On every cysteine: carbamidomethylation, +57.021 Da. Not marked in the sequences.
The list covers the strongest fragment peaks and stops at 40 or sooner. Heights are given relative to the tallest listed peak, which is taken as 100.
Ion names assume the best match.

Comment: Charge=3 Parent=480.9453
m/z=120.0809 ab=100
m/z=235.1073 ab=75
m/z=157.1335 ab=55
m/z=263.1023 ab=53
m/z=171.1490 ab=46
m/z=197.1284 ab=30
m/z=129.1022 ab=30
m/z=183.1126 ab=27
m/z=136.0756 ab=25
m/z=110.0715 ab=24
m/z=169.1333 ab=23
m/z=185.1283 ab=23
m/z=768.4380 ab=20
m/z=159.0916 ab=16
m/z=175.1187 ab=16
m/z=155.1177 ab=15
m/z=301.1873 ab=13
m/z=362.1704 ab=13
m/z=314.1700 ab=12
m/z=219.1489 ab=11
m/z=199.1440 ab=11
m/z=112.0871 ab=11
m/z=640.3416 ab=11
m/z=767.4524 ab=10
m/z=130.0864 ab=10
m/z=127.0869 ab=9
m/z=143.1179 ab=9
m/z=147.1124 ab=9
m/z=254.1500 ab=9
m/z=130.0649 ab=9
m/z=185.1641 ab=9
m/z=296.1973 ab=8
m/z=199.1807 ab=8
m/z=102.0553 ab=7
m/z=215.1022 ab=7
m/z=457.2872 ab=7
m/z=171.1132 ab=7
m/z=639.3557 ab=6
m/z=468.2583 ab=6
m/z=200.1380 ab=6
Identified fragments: 112.0871 = immonium R-NH3, 120.0809 = immonium F, 129.1022 = y1-H2O, 130.0864 = y1-NH3, 147.1124 = y1, 171.1490 = a2, 199.1440 = b2, 301.1873 = y3, 314.1700 = b3, 362.1704 = int(VDF), 457.2872 = y4, 468.2583 = int(PVN(+0.98)R), 768.4380 = y7
Top candidate: VVDFVIPVN(+0.98)RPGK, likely
Precursor neutral mass: 1439.814 Da

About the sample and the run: The digest was prepared with trypsin. Fragmentation mode: HCD.